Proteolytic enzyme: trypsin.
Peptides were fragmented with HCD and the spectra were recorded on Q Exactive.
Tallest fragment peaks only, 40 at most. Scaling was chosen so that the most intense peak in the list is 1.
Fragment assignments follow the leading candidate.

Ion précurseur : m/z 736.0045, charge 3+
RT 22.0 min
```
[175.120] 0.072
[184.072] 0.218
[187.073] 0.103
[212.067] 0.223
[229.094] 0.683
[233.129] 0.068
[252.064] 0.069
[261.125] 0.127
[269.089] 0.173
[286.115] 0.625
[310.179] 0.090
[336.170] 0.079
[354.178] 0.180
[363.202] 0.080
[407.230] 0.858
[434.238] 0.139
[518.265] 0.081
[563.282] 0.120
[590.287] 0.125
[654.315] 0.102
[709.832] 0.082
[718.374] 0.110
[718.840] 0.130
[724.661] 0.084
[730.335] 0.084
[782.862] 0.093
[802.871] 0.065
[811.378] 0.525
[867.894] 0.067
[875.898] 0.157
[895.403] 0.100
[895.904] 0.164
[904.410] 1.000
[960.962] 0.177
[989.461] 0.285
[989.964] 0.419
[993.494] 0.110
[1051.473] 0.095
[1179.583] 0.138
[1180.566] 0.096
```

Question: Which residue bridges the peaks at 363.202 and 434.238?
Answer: Taking the difference yields 71.036, in agreement with alanine (A), residue mass 71.037.

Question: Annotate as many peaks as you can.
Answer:
175.120: y1+ +R
363.202: y3+ +ST
434.238: y4+ +A
563.282: y5+ +E
993.494: y9+
590.287: y11++ +GE
654.315: y12++ +Q
718.840: y13++ +E
782.862: y14++ +Q
811.378: y15++ +G
875.898: y16++ +E
904.410: y17++ +G
960.962: y18++ +L
989.461: y19++ +G
229.094: b2+ +NN
286.115: b3+ +G
709.832: y13-H2O++
802.871: y15-NH3++
895.403: y17-H2O++
895.904: y17-NH3++
212.067: b2-NH3+
269.089: b3-NH3+
730.335: p-NH3+++
187.073: int. GE
989.964: y19++ iso1

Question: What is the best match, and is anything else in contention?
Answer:
  NNGLGEGQEQGESTNKEASTR - almost certain, 99%

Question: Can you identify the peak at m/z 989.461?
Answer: The peak at m/z 989.461 is the ion y19++, which here means the last 19 residues (GLGEGQEQGESTNKEASTR), charge 2+.